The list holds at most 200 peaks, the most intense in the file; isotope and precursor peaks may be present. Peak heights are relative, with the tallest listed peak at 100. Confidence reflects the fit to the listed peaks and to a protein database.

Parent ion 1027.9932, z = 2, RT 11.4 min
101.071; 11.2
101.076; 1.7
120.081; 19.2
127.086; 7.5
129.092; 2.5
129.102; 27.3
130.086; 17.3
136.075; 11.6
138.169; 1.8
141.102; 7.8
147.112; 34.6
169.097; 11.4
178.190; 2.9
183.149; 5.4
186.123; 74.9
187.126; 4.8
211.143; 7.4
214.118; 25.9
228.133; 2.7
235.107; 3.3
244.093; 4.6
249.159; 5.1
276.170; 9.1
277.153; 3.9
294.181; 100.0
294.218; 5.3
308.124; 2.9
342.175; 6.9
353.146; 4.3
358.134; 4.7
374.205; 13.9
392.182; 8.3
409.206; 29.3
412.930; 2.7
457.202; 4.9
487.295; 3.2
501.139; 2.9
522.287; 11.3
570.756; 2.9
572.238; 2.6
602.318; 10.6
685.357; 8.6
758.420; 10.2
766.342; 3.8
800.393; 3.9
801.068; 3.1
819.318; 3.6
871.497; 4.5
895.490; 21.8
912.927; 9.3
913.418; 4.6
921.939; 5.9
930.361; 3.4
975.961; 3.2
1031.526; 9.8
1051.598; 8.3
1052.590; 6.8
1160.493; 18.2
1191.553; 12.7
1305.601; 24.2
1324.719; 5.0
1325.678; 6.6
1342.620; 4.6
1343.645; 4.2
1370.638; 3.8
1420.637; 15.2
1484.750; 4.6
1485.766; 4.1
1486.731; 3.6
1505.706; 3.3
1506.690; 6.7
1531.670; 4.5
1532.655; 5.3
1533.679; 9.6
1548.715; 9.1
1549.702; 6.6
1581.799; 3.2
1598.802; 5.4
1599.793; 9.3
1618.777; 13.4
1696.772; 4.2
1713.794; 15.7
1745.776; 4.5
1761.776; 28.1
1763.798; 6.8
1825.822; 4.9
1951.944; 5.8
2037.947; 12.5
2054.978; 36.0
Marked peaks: 101.071 [Q immonium], 120.081 [F immonium], 129.102 [y1-H2O], 130.086 [y1-NH3], 136.075 [Y immonium], 147.112 [y1], 183.149 [internal PL-CO], 186.123 [a2], 187.126 [a2 13C], 211.143 [internal PL], 214.118 [b2], 228.133 [internal VQ], 244.093 [internal QD], 276.170 [y2-H2O], 277.153 [y2-NH3], 294.181 [y2], 342.175 [b3], 358.134 [internal QDN], 374.205 [internal PLY], 392.182 [y3-NH3], 409.206 [y3], 457.202 [b4], 522.287 [y4], 572.238 [b9-NH3^2], 602.318 [internal PLYID], 685.357 [y5], 895.490 [y7], 912.927 [y14-NH3^2], 1051.598 [y8], 1160.493 [b9], 1324.719 [y10], 1370.638 [b11], 1484.750 [y11], 1533.679 [b12], 1598.802 [y12], 1599.793 [y12 13C], 1696.772 [y13-NH3], 1713.794 [y13], 1761.776 [b14], 2054.978 [precursor]
Peptide: NVQDNC[+57.0215]C[+57.0215]LRPLYIDFK, probability 0.99
Modified residues: carbamidomethylation on C6 and carbamidomethylation on C7 | Formula: C89H139N25O27S2 | Calculated monoisotopic mass: 2053.9714 Da | Matched intensity: 69% | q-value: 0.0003 | Order not fixed by the main ion series: N1-V2, C7-L8, P10-L11

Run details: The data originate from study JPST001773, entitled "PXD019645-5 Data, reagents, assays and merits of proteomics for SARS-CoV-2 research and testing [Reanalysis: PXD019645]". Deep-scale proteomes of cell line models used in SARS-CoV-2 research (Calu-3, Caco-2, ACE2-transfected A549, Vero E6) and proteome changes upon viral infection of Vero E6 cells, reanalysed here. For digestion, trypsin was used. Mass spectrometer used: Orbitrap Fusion Lumos.